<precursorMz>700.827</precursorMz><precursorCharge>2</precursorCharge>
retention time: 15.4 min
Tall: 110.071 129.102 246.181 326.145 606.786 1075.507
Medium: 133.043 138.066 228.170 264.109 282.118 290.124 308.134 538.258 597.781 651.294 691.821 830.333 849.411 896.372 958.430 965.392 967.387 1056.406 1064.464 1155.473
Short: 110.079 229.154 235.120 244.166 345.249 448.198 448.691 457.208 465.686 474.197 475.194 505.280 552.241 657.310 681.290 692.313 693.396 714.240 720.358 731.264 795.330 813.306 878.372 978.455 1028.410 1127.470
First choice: STHPEENTC(+57.02)VKV (very high, 99%)
PTMs: carbamidomethylation on C9 | Elemental formula: C57H93N17O22S | Theoretical neutral mass: 1399.6402 Da | Matched intensity: 70% | Cleavages seen: 9 of 11 | Protein's organism: Nezara viridula | Measured neutral mass: 1399.639 Da | Residues whose order the peaks leave open: E6-N7, K11-V12
Interpreted peaks:
110.071  imm(H)
133.043  imm(C(cam))
228.170  y2-18
229.154  y2-17
235.120  int(HP)
246.181  y2
308.134  b3-18
326.145  b3
345.249  y3
448.691  b8^2+
475.194  int(NTC(+57.02)V)
505.280  y4
538.258  y9^2+
552.241  b5
597.781  y10-18^2+
606.786  y10^2+
657.310  y11^2+
691.821  precursor-18^2+
692.313  precursor-17^2+
731.264  int(PEENTC(+57.02))
795.330  b7
849.411  y7
896.372  b8
978.455  y8
1028.410  a9
1056.406  b9
1075.507  y9
1127.470  a10
1155.473  b10

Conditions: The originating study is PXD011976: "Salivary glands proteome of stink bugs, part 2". Taxon: Nezara viridula. Experimental condition: material: salivary glands; sex and stage: mature female; extract: soluble protein extract, trypsin digest. Digestion enzyme: trypsin. MS/MS acquired on Q Exactive Plus.